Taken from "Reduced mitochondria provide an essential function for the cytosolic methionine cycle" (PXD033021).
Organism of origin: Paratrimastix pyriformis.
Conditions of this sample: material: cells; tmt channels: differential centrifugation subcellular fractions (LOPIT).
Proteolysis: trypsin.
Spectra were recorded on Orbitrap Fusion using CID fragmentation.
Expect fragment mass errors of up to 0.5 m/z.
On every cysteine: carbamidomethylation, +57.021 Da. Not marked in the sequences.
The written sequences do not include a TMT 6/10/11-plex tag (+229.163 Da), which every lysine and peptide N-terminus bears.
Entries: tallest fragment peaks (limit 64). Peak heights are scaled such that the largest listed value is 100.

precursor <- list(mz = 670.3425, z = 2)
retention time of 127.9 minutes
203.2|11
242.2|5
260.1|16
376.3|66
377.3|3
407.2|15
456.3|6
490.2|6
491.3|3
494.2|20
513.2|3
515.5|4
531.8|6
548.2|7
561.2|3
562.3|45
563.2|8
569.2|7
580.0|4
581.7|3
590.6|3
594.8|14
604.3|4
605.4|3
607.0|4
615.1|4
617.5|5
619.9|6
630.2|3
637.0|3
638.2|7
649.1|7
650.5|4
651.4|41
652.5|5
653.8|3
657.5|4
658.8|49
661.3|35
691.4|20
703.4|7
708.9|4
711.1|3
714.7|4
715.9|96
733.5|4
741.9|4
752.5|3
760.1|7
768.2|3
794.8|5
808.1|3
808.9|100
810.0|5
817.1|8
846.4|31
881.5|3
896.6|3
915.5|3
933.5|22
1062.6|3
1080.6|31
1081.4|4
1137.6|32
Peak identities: 203.2 is y2, 260.1 is y3, 407.2 is y4, 494.2 is y5, 733.5 is b5, 846.4 is b6, 933.5 is b7, 1080.6 is b8, 1137.6 is b9, 915.5 is b7-H2O, 1062.6 is b8-H2O, 661.3 is parent-H2O^2+, 1081.4 is b8 13C
Leading candidate: M(ox)ADLGLSFGPS, near certain, 99%
PTMs: oxidation on M1
Formula: C56[13C]4H95N12[15N]O19S
Mass error: +0.9 ppm
Explained intensity: 27%
Bonds covered: 5 of 10
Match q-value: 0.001
Protein: Narbonolide/10-deoxymethynolide synthase PikA1 (PAPYR_8948, A0ABQ8U9J5)
Protein positions: 10367-10377
Organism: Paratrimastix pyriformis
Precursor neutral mass: 1338.670 Da
Termini: one end was not made by the enzyme